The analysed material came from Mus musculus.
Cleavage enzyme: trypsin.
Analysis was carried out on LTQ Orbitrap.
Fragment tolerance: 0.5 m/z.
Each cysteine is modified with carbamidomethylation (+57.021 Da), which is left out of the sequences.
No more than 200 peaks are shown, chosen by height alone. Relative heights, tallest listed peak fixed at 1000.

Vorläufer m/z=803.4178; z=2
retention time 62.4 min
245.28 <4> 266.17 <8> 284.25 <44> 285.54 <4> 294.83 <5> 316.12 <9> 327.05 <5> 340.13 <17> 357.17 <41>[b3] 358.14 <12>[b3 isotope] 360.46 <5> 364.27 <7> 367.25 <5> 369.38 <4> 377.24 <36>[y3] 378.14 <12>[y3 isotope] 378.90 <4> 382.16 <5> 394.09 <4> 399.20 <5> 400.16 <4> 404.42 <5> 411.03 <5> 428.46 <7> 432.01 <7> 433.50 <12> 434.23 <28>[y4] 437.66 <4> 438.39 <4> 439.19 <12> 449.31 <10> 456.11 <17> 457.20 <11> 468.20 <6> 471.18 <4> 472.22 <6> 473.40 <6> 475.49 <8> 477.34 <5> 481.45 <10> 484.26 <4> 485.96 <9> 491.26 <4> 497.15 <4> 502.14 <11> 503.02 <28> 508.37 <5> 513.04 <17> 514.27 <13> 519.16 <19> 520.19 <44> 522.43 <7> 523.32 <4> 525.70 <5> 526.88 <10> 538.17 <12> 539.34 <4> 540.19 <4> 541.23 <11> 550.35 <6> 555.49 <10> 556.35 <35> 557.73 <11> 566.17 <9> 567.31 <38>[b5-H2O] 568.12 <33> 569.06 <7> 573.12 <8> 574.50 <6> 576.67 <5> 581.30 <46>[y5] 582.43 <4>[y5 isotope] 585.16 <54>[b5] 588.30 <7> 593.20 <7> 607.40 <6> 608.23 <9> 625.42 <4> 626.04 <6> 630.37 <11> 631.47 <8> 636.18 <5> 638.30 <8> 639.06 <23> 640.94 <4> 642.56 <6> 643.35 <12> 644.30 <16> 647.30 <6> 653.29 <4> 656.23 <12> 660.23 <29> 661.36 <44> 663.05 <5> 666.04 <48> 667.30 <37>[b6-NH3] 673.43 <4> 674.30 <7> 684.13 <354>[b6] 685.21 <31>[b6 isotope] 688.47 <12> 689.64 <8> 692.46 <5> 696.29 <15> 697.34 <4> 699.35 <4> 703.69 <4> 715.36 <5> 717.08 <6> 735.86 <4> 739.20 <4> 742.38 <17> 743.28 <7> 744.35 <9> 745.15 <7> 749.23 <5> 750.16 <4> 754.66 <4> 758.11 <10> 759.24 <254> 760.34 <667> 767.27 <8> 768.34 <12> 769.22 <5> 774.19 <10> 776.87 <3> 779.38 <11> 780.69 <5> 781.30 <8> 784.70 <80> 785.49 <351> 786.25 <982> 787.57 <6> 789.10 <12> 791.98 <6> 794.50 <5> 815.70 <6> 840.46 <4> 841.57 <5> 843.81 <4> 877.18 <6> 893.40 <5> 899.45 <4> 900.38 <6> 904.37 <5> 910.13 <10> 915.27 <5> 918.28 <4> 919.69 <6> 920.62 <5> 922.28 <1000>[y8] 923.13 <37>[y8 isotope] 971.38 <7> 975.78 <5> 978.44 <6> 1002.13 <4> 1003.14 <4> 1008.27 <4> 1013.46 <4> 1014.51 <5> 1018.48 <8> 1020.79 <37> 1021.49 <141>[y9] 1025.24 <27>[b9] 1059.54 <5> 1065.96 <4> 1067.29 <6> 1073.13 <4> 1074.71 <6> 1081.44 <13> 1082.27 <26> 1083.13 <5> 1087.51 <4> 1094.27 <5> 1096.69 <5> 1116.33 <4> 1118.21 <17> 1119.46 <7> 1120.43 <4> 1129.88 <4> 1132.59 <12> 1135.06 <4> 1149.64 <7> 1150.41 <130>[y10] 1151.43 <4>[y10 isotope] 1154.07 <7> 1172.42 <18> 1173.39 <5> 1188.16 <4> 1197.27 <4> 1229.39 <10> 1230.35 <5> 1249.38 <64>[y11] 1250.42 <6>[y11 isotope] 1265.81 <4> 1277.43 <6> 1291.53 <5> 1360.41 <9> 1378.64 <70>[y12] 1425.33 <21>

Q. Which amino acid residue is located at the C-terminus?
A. Arginine (R).

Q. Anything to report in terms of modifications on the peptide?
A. Yes, specifically a heavy SILAC label on R14.

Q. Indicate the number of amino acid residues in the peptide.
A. 14 residues in total.

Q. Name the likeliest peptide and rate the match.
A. VQEVEVPEDFGPVR[Label:13C(6)]
Confidence: high, 99%

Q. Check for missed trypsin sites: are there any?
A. No missed sites.

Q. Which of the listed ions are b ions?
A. b3, b5, b6 and b9.